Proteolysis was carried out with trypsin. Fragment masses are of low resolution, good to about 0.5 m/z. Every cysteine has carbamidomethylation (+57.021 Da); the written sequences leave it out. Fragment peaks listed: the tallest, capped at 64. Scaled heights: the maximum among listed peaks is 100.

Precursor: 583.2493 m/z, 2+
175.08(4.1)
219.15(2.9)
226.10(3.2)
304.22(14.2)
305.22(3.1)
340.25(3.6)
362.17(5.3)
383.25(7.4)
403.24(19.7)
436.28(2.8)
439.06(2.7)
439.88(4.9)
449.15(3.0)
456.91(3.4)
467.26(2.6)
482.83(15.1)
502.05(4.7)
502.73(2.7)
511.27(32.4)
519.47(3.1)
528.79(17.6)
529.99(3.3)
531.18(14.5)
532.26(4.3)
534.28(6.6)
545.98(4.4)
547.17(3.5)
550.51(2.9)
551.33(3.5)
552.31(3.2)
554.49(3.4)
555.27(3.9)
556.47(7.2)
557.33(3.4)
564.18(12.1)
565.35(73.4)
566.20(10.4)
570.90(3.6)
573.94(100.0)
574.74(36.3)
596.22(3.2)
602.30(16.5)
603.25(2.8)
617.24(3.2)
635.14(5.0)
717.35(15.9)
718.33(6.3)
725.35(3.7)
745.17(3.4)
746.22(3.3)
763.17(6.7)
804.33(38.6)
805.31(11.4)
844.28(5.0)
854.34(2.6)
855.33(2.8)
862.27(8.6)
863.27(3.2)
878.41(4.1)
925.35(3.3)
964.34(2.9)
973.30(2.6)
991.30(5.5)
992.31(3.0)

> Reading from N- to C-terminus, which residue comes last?
R, that is, arginine.

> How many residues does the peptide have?
Number of residues: 11.

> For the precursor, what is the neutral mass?
With 1.00728 as the proton mass, (m/z − 1.00728) × 2 = 1164.484 Da.

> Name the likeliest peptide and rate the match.
GSGCSDAQVER
Confidence in the match: firm, 99%

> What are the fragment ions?
* 175.08 = y1
* 304.22 = y2
* 362.17 = b4
* 403.24 = y3
* 449.15 = b5
* 482.83 = y8++
* 511.27 = y9++
* 531.18 = y4
* 532.26 = y4 M+1
* 564.18 = b6
* 573.94 = prec-H2O++
* 602.30 = y5
* 603.25 = y5 M+1
* 617.24 = b7-H2O
* 635.14 = b7
* 717.35 = y6
* 718.33 = y6 M+1
* 745.17 = b8-H2O
* 763.17 = b8
* 804.33 = y7
* 805.31 = y7 M+1
* 844.28 = b9-H2O
* 862.27 = b9
* 863.27 = b9 M+1
* 964.34 = y8
* 973.30 = b10-H2O
* 991.30 = b10
* 992.31 = b10 M+1

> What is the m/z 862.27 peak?
Assignment for m/z 862.27: b9, i.e. the first 9 residues (GSGCSDAQV), charge 1+.

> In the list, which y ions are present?
y1, y2, y3, y4, y5, y6, y7, y8 and y9.

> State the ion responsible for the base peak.
m/z 573.94 represents prec-H2O++, namely the whole peptide after loss of water.